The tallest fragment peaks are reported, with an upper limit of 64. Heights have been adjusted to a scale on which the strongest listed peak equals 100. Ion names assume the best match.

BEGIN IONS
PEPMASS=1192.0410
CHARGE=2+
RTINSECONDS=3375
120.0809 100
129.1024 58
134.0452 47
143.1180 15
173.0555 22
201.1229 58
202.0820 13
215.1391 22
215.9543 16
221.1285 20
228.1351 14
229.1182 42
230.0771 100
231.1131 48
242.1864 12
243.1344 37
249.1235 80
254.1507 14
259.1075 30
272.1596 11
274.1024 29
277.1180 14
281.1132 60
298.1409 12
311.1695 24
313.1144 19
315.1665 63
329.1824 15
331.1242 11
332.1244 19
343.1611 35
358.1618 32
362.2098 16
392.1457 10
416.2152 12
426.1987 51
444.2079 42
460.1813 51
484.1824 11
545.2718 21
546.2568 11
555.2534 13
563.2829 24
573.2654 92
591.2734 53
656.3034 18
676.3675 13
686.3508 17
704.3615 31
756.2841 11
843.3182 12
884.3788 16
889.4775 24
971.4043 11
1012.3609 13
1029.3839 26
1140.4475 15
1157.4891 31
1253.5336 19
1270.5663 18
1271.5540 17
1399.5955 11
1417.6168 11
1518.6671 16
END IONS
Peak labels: 120.0809 [F immonium]; 134.0452 [y1]; 173.0555 [b2]; 202.0820 [a3]; 228.1351 [int(GGI)]; 230.0771 [b3]; 254.1507 [int(GIT-H2O)]; 272.1596 [int(GIT)]; 274.1024 [int(SAD)]; 281.1132 [y2]; 315.1665 [a4]; 329.1824 [int(GGIT)]; 343.1611 [b4]; 358.1618 [int(DIE)]; 362.2098 [int(ITF)]; 392.1457 [y3-H2O]; 416.2152 [a5]; 426.1987 [b5-H2O]; 444.2079 [b5]; 563.2829 [a6]; 573.2654 [b6-H2O]; 591.2734 [b6]; 676.3675 [a7]; 686.3508 [b7-H2O]; 704.3615 [b7]; 889.4775 [b9]
Leading candidate: DGGITFIKGPSGNDGGNSADIEFD (0.90)
Elemental formula: C101H151N27O40
Monoisotopic mass: 2382.0612 Da
Precursor mass error: +2.6 ppm
Intensity explained: 51%
Bond coverage: 9 of 23
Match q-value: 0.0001
Observed mass: 2382.067 Da

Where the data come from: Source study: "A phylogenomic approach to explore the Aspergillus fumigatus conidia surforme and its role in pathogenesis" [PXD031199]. Trypsin shaving of 1e9 conidia for 5 min at 37 C, filtered, acidified, dried; nanoLC (C18, 90 min gradient) on Q Exactive HF, Top15 DDA, positive mode. Recorded for this sample: material: conidial surface peptides (trypsin shaving); medium: potato dextrose agar. enzyme=trypsin. The mass spectrometer used for acquisition was Q Exactive HF.